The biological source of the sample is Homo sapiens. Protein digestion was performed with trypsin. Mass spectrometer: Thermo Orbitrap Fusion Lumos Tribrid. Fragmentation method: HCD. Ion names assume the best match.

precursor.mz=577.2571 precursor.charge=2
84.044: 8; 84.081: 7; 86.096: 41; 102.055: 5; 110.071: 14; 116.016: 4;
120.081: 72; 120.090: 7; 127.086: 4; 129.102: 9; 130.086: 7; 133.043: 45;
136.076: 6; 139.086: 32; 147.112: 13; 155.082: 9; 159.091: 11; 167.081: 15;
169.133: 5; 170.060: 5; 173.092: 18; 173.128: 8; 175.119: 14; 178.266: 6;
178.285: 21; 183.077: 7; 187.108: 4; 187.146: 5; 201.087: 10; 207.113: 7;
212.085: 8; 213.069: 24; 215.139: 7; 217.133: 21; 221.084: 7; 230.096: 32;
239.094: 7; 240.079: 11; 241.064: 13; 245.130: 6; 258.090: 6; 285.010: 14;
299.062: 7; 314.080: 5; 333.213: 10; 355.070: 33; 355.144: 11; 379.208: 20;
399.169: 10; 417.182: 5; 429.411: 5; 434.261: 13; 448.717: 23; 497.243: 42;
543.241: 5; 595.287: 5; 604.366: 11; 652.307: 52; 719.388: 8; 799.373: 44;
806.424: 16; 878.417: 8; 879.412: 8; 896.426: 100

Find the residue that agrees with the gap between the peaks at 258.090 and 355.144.
The residue mass of proline (P) is 97.053, which matches the gap of 97.054.

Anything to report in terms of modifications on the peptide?
Yes, the peptide has carbamidomethylation on C1.

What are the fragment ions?
y1 = 175.119; y3 = 379.208; y5 = 595.287; y6 = 652.307; y7 = 799.373; y8 = 896.426; y8²⁺ = 448.717; y9²⁺ = 497.243; b2 = 258.090; b3 = 355.144; y8-H2O = 878.417; b2-H2O = 240.079; a1 = 133.043; a2 = 230.096; PF-CO internal = 217.133; PF internal = 245.130; immonium E-H2O = 84.044; immonium E = 102.055; immonium F = 120.081; y8-H2O isotope = 879.412

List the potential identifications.
* C[+57.0215]PPFGSEGFR | 0.99

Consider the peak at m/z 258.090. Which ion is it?
m/z 258.090 represents b2, namely the first 2 residues (CP), charge 1+.

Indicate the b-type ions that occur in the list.
b2 and b3.

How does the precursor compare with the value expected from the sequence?
The m/z should be 577.2584 in theory, so the error is -2.2 ppm.